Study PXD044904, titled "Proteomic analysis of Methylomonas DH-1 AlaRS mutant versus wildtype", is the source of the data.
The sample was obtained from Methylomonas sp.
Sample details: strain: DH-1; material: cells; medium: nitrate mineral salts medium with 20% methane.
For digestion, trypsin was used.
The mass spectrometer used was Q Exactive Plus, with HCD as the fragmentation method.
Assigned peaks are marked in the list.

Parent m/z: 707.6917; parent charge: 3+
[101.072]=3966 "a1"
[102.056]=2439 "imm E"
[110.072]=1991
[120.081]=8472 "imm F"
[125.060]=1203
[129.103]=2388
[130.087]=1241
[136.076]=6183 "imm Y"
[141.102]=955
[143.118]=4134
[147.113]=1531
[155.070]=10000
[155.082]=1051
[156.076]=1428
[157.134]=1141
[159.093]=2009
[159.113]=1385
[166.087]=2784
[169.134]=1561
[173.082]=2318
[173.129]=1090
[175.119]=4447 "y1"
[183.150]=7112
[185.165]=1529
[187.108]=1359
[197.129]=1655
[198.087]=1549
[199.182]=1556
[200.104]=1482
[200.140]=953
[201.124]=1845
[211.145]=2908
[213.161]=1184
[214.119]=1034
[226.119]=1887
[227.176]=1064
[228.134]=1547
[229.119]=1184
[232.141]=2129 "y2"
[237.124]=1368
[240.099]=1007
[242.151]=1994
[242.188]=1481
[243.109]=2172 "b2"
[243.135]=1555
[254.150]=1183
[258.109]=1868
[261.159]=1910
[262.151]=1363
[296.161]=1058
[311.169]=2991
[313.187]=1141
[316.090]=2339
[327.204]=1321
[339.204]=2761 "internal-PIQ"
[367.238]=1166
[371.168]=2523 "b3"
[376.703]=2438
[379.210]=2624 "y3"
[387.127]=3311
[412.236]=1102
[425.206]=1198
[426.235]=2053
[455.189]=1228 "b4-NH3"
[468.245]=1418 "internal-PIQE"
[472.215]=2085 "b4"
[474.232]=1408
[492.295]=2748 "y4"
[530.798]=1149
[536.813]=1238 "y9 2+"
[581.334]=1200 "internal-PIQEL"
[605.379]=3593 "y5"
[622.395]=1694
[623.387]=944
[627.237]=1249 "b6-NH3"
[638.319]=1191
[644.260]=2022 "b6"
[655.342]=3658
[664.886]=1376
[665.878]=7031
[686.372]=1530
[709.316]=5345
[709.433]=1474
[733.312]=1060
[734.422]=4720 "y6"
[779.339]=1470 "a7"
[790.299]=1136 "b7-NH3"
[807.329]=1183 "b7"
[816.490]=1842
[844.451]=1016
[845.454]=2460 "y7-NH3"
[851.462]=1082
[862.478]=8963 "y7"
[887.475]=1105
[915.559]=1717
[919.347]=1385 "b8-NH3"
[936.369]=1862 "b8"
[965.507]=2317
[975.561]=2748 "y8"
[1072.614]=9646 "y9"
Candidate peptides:
1. (+57.02)-ANQTDGYELPIQELIFGR, likely, 70%